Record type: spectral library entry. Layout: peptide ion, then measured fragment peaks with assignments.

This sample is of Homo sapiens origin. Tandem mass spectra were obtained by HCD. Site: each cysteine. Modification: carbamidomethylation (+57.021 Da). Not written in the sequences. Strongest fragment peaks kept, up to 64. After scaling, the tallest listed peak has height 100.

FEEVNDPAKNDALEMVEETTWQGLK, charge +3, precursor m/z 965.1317
1451.666 -- 9
1450.700 -- 19 = y12
1396.735 -- 11
1395.760 -- 11
1330.609 -- 25 = b12
1322.655 -- 29 = y11 isotope
1321.651 -- 23 = y11
1299.688 -- 10
1298.665 -- 29
1268.623 -- 8
1259.551 -- 11 = b11
1216.581 -- 19
1190.608 -- 39 = y10
1139.572 -- 8
1091.537 -- 100 = y9
1088.558 -- 7
1073.519 -- 11 = y9-H2O
1071.619 -- 18
1010.509 -- 10
962.498 -- 57 = y8
958.537 -- 27
944.484 -- 18 = y8-H2O
847.435 -- 11
845.458 -- 32
839.425 -- 27
834.451 -- 29
833.458 -- 33 = y7
734.303 -- 20 = b6
732.408 -- 42 = y6
714.414 -- 11
710.388 -- 9
631.356 -- 31 = y5
615.345 -- 23
597.300 -- 20 = PAKNDA internal
526.262 -- 11 = PAKND internal
519.259 -- 7
518.041 -- 8
475.228 -- 8
445.235 -- 86
444.216 -- 9
428.251 -- 11 = y4-NH3
406.162 -- 35 = b3
388.999 -- 10
361.006 -- 7
358.164 -- 8 = EEV internal
357.176 -- 8
317.219 -- 39 = y3
301.116 -- 10 = NDA internal
299.171 -- 8 = QGL internal
297.191 -- 9 = PAK internal
284.123 -- 8 = DPA internal
277.118 -- 53 = b2
276.133 -- 9
259.092 -- 8 = EE internal
249.124 -- 35 = a2
243.134 -- 17 = LE internal
243.110 -- 10
230.077 -- 8 = ND internal
229.118 -- 33 = EV internal
228.134 -- 21
215.138 -- 11 = LE-CO internal
203.121 -- 8
201.123 -- 87 = EV-CO internal
200.139 -- 21 = AK internal
Certainty: 90%

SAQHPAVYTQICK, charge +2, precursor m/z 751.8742
1304.087 -- 2
1216.611 -- 7 = y10
1196.604 -- 15 = b11
1083.518 -- 14 = b10
1079.553 -- 100 = y9
1065.510 -- 6 = b10-H2O
982.504 -- 12 = y8
937.447 -- 2 = b9-H2O
911.465 -- 7 = y7
854.413 -- 9 = b8
812.395 -- 10 = y6
773.417 -- 10
743.861 -- 7
742.869 -- 2 = parent-H2O++
708.357 -- 2 = y12++
691.351 -- 8 = b7
663.833 -- 6 = y11-H2O++
660.334 -- 12 = PAVYTQ internal
649.332 -- 11 = y5
642.323 -- 3
632.478 -- 2
608.809 -- 14 = y10++
599.804 -- 16 = y10-H2O++
592.283 -- 5 = b6
548.285 -- 7 = y4
540.280 -- 6 = y9++
533.260 -- 4 = b10-H2O++
531.258 -- 3 = y4-NH3
530.276 -- 2 = y4-H2O
521.246 -- 2 = b5
514.264 -- 2
469.229 -- 9 = b9-H2O++
431.228 -- 3 = PAVY internal
424.193 -- 48 = b4
420.226 -- 11 = y3
396.198 -- 54 = a4
393.175 -- 2 = YTQ internal
379.171 -- 10
365.156 -- 6
307.143 -- 52 = y2
289.132 -- 3 = y2-H2O
287.134 -- 9 = b3
274.121 -- 6 = IC internal
268.165 -- 3 = PAV internal
266.124 -- 3 = QH internal
251.113 -- 3
249.097 -- 10
248.114 -- 3
235.118 -- 4 = HP internal
221.103 -- 6
220.119 -- 5
217.129 -- 5
216.134 -- 2
182.115 -- 2
180.099 -- 3
180.076 -- 6
169.097 -- 2 = PA internal
159.076 -- 6 = b2
147.112 -- 9 = y1
136.075 -- 2 = Imm-Y
133.043 -- 8 = Imm-C(cam)
130.086 -- 6 = y1-NH3
129.102 -- 9 = y1-H2O
110.071 -- 88 = Imm-H
Certainty: 99%

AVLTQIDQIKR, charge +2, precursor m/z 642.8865
1280.162 -- 4
1114.663 -- 50 = y9
1029.171 -- 5
1001.576 -- 100 = y8
984.558 -- 5 = y8-NH3
900.531 -- 73 = y7
890.421 -- 6
883.502 -- 5 = y7-NH3
882.519 -- 5 = y7-H2O
772.469 -- 72 = y6
767.412 -- 5
659.385 -- 52 = y5
633.883 -- 7 = parent-H2O++
559.772 -- 4
557.835 -- 57 = y9++
548.831 -- 16 = y9-H2O++
544.358 -- 36 = y4
513.299 -- 4 = b5
501.294 -- 57 = y8++
495.297 -- 5 = b5-H2O
450.768 -- 8 = y7++
442.259 -- 22 = y7-NH3++
416.301 -- 8 = y3
391.687 -- 4
385.246 -- 7 = b4
368.472 -- 4
367.235 -- 6 = b4-H2O
343.197 -- 7 = LTQ internal
325.187 -- 4 = LTQ-H2O internal
315.042 -- 8
303.215 -- 14 = y2
298.173 -- 3
285.156 -- 6
284.198 -- 32 = b3
267.119 -- 4
239.175 -- 8
230.114 -- 7 = TQ internal
229.117 -- 3 = ID internal
215.139 -- 12 = LT internal
214.118 -- 3
199.143 -- 3
197.129 -- 6 = LT-H2O internal
187.144 -- 6 = LT-CO internal
186.087 -- 3
175.119 -- 35 = y1
171.149 -- 17
171.113 -- 69 = b2
158.094 -- 3 = y1-NH3
143.118 -- 49 = a2
143.109 -- 3
141.717 -- 2
140.121 -- 3
136.076 -- 3
134.730 -- 3
120.081 -- 2
110.072 -- 3
Certainty: 99%